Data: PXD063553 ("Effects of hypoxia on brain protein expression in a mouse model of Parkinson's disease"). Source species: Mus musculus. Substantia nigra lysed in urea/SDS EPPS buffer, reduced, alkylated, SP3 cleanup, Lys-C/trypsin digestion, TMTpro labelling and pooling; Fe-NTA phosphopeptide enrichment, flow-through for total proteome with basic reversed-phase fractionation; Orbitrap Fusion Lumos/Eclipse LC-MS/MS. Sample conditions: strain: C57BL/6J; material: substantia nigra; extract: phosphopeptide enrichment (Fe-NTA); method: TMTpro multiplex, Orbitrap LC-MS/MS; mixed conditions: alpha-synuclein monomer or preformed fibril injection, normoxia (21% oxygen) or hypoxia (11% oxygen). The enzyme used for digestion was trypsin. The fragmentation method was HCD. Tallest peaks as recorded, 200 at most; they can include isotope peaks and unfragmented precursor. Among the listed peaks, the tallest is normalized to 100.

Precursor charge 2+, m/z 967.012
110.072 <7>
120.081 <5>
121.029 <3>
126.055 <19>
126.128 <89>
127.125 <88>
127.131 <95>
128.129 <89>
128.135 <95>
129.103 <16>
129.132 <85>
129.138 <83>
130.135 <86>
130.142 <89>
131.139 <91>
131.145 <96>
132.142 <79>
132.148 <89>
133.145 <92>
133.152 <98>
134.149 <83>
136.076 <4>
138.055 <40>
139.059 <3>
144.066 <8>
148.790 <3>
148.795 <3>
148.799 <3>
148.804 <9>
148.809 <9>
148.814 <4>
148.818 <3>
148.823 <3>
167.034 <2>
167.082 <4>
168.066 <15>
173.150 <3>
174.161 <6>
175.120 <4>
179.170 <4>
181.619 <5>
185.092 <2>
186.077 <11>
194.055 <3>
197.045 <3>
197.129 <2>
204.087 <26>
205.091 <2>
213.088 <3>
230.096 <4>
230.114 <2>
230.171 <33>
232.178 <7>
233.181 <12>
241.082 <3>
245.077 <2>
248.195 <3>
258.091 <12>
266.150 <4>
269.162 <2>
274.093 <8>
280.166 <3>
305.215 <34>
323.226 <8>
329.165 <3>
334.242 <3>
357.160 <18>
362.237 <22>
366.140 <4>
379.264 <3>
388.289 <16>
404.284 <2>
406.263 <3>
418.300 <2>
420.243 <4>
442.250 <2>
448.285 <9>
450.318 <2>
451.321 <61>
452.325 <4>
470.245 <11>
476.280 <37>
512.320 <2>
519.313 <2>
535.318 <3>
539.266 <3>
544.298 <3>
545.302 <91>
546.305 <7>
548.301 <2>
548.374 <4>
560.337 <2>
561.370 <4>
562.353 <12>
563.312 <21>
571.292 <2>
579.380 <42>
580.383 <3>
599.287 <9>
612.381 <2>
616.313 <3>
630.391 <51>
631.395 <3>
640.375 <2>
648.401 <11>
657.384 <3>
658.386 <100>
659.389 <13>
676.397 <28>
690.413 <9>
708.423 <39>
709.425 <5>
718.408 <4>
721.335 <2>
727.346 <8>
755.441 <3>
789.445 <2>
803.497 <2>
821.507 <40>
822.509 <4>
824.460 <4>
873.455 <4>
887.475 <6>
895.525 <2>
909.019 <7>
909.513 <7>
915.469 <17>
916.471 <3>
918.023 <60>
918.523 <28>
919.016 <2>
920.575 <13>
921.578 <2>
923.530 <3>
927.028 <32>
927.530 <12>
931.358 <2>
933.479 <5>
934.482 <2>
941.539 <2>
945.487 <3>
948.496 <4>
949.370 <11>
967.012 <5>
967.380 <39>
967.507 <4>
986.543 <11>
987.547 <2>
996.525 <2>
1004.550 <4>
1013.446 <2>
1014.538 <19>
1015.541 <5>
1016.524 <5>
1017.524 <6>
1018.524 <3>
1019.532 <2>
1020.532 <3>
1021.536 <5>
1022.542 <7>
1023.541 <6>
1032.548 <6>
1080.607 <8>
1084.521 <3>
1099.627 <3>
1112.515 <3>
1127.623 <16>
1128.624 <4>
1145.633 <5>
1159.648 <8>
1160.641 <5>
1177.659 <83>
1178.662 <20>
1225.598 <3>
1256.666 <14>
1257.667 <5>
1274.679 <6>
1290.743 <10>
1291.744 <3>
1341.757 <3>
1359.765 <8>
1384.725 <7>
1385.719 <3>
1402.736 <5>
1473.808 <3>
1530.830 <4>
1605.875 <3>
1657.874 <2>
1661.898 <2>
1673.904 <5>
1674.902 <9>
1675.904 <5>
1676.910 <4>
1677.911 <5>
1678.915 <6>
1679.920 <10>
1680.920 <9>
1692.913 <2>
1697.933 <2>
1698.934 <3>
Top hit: [+304.2071]-GNS[+79.9663]LPC[+57.0215]VLEQK[+304.2071]
P(correct): 99%
Lower-ranked matches: n/a
Modifications: a TMTpro tag on the N-terminus, phosphorylation on S3, carbamidomethylation on C6 and a TMTpro tag on K11 | Calculated mass: 1932.0037 Da | Matched intensity: 74% | Backbone bonds with an ion: 10 of 10 | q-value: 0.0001 | Stretches of unproven order: none
Fragment assignments:
reporter 126.128
reporter 127.125
reporter 127.131
reporter 128.129
reporter 128.135
reporter 129.132
reporter 129.138
reporter 130.135
reporter 130.142
reporter 131.139
reporter 131.145
reporter 132.142
reporter 132.148
reporter 133.145
reporter 133.152
reporter 134.149
int. PC[+57.0215]-CO 230.096
int. PC[+57.0215] 258.091
intact tag 305.215
a1 334.242
int. PC[+57.0215]V 357.160
b1 362.237
a2 448.285
y1 451.321
y1 13C 452.325
int. LPC[+57.0215]V 470.245
b2 476.280
b3-H3PO4 545.302
b3-H3PO4 13C 546.305
y2-H2O 561.370
y2-NH3 562.353
y2 579.380
y2 13C 580.383
int. PC[+57.0215]VLE 599.287
b4-H3PO4 658.386
b4-H3PO4 13C 659.389
y3-H2O 690.413
y3 708.423
y3 13C 709.425
int. PC[+57.0215]VLEQ 727.346
b5-H3PO4 755.441
y4-H2O 803.497
y4 821.507
y4 13C 822.509
b6-H3PO4 915.469
b6-H3PO4 13C 916.471
p-H3PO4²⁺ 918.023
p-H3PO4²⁺ 13C 918.523
y5 920.575
y5 13C 921.578
p²⁺ 967.012
p²⁺ 13C 967.507
b6 1013.446
b7-H3PO4 1014.538
b7-H3PO4 13C 1015.541
y6 1080.607
a7 1084.521
b7 1112.515
b8-H3PO4 1127.623
b8-H3PO4 13C 1128.624
y7-H2O 1159.648
y7-H2O 13C 1160.641
y7 1177.659
y7 13C 1178.662
b8 1225.598
b9-H3PO4 1256.666
b9-H3PO4 13C 1257.667
y8 1290.743
y8 13C 1291.744
y9-H3PO4 1359.765
b10-H3PO4 1384.725
b10-H3PO4 13C 1385.719
y10-H3PO4 1473.808